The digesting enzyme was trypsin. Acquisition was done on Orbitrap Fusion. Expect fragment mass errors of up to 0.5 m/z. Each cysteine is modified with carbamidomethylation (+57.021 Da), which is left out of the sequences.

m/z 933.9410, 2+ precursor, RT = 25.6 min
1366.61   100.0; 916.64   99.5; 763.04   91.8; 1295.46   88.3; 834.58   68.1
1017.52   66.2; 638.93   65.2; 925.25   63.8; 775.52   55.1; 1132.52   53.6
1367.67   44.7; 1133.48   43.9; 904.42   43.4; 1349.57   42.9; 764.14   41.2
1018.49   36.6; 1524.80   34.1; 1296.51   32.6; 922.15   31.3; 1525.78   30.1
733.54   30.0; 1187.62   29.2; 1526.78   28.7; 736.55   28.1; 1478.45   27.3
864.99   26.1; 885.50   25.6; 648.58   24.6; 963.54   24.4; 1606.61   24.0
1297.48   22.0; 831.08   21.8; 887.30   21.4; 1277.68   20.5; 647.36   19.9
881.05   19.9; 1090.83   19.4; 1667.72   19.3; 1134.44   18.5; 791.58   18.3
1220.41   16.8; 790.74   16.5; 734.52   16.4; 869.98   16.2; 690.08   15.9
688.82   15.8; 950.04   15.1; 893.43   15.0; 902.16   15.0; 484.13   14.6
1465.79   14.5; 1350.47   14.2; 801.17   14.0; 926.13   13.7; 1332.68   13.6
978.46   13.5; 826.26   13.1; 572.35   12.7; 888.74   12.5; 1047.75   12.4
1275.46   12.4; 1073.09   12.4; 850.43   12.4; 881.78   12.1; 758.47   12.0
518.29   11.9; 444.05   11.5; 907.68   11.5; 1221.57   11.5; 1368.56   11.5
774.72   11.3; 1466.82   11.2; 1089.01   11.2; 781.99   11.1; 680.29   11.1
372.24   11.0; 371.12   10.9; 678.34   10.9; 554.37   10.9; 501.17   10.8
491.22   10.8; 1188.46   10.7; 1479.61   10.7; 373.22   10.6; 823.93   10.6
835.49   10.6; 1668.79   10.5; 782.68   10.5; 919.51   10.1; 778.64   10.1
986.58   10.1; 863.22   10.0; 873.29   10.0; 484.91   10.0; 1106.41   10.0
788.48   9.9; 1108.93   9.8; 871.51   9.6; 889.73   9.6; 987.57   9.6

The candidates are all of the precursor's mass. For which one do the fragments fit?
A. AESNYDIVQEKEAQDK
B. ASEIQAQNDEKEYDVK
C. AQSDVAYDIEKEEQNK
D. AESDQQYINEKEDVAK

Result: C, AQSDVAYDIEKEEQNK. Count the b and y ions that match: 7 for A, 3 for B, 22 for C and 2 for D.

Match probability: 99%
Marked peaks:
* 484.13 = b5-NH3
* 501.17 = b5
* 518.29 = y4
* 572.35 = b6
* 647.36 = y5
* 733.54 = y12++
* 775.52 = y6
* 834.58 = y14++
* 850.43 = b8
* 904.42 = y7
* 925.25 = p-H2O++
* 963.54 = b9
* 1017.52 = y8
* 1018.49 = y8 isotope
* 1132.52 = y9
* 1133.48 = y9 isotope
* 1295.46 = y10
* 1296.51 = y10 isotope
* 1349.57 = b12
* 1350.47 = b12 isotope
* 1366.61 = y11
* 1367.67 = y11 isotope
* 1465.79 = y12
* 1466.82 = y12 isotope
* 1606.61 = b14
* 1667.72 = y14
* 1668.79 = y14 isotope